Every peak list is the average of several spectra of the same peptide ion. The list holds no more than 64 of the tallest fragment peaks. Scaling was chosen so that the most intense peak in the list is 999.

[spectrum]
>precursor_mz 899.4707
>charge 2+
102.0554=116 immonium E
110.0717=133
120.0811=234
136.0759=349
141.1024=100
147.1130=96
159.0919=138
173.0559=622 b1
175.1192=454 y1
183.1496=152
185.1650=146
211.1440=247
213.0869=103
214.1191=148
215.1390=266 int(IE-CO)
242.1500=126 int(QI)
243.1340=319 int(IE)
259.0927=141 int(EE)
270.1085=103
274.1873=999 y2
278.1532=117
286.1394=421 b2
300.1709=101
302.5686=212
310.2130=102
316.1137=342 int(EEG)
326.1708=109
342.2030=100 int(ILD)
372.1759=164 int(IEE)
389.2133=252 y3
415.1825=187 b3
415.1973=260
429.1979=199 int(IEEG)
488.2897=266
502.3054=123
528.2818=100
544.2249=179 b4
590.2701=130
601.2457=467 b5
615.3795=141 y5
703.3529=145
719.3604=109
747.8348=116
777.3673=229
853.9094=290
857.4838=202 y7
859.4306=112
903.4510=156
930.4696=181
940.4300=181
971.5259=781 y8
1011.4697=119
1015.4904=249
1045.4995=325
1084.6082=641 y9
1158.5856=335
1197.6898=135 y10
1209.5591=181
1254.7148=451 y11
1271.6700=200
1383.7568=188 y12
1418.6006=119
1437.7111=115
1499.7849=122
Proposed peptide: [Carbamyl]-EIEEGLINNQILDVR
Match probability: 0.99
Explained intensity: 54%
Cleavages seen: 12 of 14
Taxon: Escherichia coli

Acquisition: The sample was taken from Escherichia coli. Which fragmentation method? HCD.